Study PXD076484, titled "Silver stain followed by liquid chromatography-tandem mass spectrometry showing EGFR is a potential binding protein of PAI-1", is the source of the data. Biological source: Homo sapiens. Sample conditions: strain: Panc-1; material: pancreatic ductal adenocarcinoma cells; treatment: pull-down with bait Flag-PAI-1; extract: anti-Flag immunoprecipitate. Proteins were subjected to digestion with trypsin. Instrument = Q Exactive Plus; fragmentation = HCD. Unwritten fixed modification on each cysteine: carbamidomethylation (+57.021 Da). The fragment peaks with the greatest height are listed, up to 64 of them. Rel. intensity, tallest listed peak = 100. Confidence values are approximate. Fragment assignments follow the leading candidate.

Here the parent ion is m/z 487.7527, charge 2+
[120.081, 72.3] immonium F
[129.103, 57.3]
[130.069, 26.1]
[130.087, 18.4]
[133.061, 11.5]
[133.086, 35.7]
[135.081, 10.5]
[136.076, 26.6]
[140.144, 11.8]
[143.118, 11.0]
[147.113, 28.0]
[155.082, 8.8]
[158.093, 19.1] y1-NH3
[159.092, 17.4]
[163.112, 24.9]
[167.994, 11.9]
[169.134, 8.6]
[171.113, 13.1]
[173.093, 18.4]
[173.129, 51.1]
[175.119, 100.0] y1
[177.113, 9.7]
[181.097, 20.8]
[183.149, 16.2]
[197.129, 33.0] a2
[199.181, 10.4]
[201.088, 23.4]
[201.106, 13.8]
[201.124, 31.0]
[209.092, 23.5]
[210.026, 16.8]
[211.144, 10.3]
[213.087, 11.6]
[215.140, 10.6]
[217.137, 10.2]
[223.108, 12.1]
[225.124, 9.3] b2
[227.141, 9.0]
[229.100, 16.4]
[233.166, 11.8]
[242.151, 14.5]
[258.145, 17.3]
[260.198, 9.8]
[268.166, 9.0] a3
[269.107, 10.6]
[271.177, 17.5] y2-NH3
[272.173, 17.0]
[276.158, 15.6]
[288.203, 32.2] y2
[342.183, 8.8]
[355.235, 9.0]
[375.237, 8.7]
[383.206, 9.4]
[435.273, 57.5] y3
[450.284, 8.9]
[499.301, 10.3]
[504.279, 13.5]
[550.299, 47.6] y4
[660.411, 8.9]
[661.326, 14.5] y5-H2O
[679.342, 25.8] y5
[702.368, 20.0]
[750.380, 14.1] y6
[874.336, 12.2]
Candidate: (-17.03)-QLAEDFLR (confidence 0.99)
Modified residues: cyclisation to pyroglutamate on the N-terminus; Elemental formula: C44H67N11O14; Calculated mass: 973.4869 Da; Precursor error: +4.1 ppm; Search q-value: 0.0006; From protein: Probable ATP-dependent RNA helicase DDX17 (DDX17, Q92841); Position in protein: 365-372; Species: Homo sapiens; Neutral mass: 973.491 Da